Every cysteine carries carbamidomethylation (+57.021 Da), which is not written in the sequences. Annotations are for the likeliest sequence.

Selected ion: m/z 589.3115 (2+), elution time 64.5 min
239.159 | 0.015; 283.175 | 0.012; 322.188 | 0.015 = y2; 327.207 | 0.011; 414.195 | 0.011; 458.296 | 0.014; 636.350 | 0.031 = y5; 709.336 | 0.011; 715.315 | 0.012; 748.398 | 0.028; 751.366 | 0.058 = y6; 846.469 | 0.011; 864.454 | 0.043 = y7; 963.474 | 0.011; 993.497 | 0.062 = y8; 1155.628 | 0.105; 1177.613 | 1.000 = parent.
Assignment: ALELDSNLFR
How sure: 90%
Could also be: n/a
Calculated monoisotopic mass: 1176.6139 Da | Backbone bonds with an ion: 5 of 9 | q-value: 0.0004 | Residues whose order the peaks leave open: A1-L2, S6-L8, F9-R10

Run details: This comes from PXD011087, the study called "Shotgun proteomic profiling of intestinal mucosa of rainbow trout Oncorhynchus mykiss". Species sampled: Oncorhynchus mykiss. The sample: material: posterior intestinal mucosa; treatment: mock exposure (sterile tryptic soya broth); time: 3 days post exposure; extract: FASP tryptic digest. Enzymatic digestion was performed using trypsin. Mass spectrometer: TripleTOF 5600.